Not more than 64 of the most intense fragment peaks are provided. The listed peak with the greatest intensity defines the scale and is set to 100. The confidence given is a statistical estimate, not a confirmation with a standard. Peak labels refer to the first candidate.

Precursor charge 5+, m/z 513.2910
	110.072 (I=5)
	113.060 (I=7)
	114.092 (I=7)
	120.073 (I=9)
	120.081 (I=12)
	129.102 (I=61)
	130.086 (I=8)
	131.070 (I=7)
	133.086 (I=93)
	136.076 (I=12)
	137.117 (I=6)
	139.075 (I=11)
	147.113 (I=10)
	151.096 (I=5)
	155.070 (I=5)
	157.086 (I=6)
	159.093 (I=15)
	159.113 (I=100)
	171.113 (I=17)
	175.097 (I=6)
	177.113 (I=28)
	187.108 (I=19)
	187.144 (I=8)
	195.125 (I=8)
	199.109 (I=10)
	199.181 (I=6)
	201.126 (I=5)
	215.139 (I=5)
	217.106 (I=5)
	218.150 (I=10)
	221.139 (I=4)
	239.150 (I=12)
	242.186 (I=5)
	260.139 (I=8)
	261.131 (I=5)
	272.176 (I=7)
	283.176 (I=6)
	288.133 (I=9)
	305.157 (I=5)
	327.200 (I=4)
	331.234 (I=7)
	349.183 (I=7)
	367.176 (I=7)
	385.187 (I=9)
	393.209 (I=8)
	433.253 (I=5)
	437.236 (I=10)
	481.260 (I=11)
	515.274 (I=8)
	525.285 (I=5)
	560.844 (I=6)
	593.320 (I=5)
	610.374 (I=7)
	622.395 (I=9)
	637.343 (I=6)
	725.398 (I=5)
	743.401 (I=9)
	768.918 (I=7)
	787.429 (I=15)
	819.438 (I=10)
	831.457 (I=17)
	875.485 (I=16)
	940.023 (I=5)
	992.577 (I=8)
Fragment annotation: {"147.113": "y1 +K", "218.150": "y2 +A", "331.234": "y3 +L", "622.395": "y5 +YK", "992.577": "y8 +EQI", "560.844": "y9++ +K", "610.374": "y10++ +V", "725.398": "y12++ +DD", "768.918": "y13++ +S", "819.438": "y14++ +T", "940.023": "y16++ +KL", "187.108": "b2 +SV", "129.102": "y1-H2O", "130.086": "y1-NH3", "201.126": "y2-NH3", "159.113": "a2", "367.176": "internal PTW-H2O", "385.187": "internal PTW", "136.076": "Y immonium", "159.093": "W immonium"}
Matches:
1. SVPTWLKLTSDDVKEQIYKLAK, 99%
Molecular formula: C118H192N28O35
Calculated monoisotopic mass: 2561.4105 Da
Error: +3.2 ppm
Intensity explained: 41%
From protein: Small ribosomal subunit protein uS15 (RPS13, P62277)
Location: 21-42
Residues whose order the peaks leave open: S1-V2, P3-L6, K7-L8, E15-I17, Y18-K19

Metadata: The sample comes from Homo sapiens. The sample: material: breast tumour tissue (FFPE) spiked with super-SILAC mix. Enzyme used for proteolysis: trypsin. Fragment ions were generated by HCD.